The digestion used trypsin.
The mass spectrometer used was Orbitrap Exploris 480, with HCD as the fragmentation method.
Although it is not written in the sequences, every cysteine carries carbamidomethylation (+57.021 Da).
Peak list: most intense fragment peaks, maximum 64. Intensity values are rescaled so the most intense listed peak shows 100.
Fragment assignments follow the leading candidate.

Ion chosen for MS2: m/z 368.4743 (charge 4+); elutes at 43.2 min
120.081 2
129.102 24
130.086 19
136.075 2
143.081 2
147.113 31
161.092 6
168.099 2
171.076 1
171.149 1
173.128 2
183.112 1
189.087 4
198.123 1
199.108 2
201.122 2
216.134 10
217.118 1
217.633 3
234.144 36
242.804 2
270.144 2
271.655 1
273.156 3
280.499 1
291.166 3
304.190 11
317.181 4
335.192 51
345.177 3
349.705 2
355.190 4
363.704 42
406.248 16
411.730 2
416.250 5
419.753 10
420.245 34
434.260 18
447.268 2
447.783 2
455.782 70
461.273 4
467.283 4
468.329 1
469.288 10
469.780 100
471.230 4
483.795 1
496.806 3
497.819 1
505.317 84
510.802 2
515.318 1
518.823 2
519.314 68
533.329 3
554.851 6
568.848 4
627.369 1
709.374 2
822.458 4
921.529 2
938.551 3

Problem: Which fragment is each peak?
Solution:
* 147.113 = y1 +K
* 234.144 = y2 +S
* 335.192 = y3 +T
* 168.099 = y3^2
* 434.260 = y4 +V
* 217.633 = y4^2
* 533.329 = y5 +V
* 467.283 = y12^3
* 471.230 = b4
* 363.704 = b6^2 +VR
* 242.804 = b6^3
* 420.245 = b7^2 +L
* 280.499 = b7^3
* 938.551 = b8 +V
* 469.780 = b8^2
* 519.314 = b9^2 +V
* 568.848 = b10^2 +V
* 129.102 = y1-H2O
* 130.086 = y1-NH3
* 216.134 = y2-H2O
* 217.118 = y2-NH3
* 317.181 = y3-H2O
* 416.250 = y4-H2O
* 515.318 = y5-H2O
* 709.374 = b6-NH3
* 355.190 = b6-NH3^2
* 822.458 = b7-NH3
* 411.730 = b7-NH3^2
* 921.529 = b8-NH3
* 510.802 = b9-NH3^2
* 161.092 = internal TS-CO
* 171.076 = internal TS-H2O
* 173.128 = internal VT-CO
* 183.112 = internal VT-H2O
* 189.087 = internal TS
* 201.122 = internal VT
* 468.329 = internal VRLV

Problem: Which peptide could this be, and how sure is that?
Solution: ANREVRLVVVTSK, near certain

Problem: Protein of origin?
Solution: Protein 4.1 homolog isoform X1 (LOC113494423, A0A7E5VJS5), residues 877 to 889.

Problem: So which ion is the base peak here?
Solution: Assignment for m/z 469.780: b8^2, i.e. the first 8 residues (ANREVRLV), charge 2+.

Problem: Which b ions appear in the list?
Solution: b4, b6, b7, b8, b9 and b10.

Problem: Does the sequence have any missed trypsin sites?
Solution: Number missed: 2, directly after R3 and R6.